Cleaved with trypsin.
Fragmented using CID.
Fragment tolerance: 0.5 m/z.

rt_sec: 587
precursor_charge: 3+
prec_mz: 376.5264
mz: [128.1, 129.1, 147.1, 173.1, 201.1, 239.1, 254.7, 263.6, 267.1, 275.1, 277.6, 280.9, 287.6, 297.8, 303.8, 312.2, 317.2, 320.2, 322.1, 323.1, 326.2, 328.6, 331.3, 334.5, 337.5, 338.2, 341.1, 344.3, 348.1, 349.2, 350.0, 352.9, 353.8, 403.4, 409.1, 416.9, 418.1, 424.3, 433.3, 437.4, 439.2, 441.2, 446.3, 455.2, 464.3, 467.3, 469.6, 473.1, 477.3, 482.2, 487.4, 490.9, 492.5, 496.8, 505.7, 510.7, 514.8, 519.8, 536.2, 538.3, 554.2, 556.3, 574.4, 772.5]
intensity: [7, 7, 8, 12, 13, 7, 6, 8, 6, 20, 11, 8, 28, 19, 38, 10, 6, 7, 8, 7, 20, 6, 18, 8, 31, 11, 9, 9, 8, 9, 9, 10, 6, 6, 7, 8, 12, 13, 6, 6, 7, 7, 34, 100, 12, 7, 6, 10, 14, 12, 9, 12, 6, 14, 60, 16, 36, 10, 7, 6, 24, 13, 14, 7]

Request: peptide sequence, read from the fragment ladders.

The 3+ precursor at m/z 376.5264 corresponds to a neutral mass of 1126.557 Da.

Beginning at water plus a proton (19.018), read the y ions from the C-terminus:
y1 147.1: +128.1 = K/Q
y? 275.1: +128.0 = tentatively K/Q, or A + G, order unknown
y? 477.3: +202.2 = tentatively A + M, or D + S, or T + T, order unknown
y? 574.4: +97.1 = P
MH+ exceeds the last y ion by 553.2, corresponding to unidentified residues

Stepping through the b ions from the N-terminus, beginning from a proton (1.007):
b2 201.1: +200.1 = tentatively A + E, or L/I + S, or T + V, order unknown
b3 338.2: +137.1 = H
b4 467.3: +129.1 = E
b5 554.2: +86.9 = S

So far the sequence reads <gap 200.1>HESP<gap 202.2><gap 128.0>(K/Q), with masses in place of the unread parts.

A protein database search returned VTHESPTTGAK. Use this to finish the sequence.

VT accounts for the 200.1 gap (calc. 200.116).
TT accounts for the 202.2 gap (calc. 202.095).
GA accounts for the 128.0 gap (calc. 128.059).
The whole peptide comes to 1126.562 Da, against 1126.557 measured.

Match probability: 99%
Fragment matches: {"y1+": 147.1, "a2+": 173.1, "b2+": 201.1, "y5++": 239.1, "y3+": 275.1, "b5++": 277.6, "y6++": 287.6, "b3-H2O+": 320.2, "b6++": 326.2, "y7++": 331.3, "b3+": 338.2, "a4+": 439.2, "y9++": 464.3, "b4+": 467.3, "y5+": 477.3, "y10-H2O++": 505.7, "y10++": 514.8, "b5-H2O+": 536.2, "b5+": 554.2, "y6-H2O+": 556.3, "y6+": 574.4}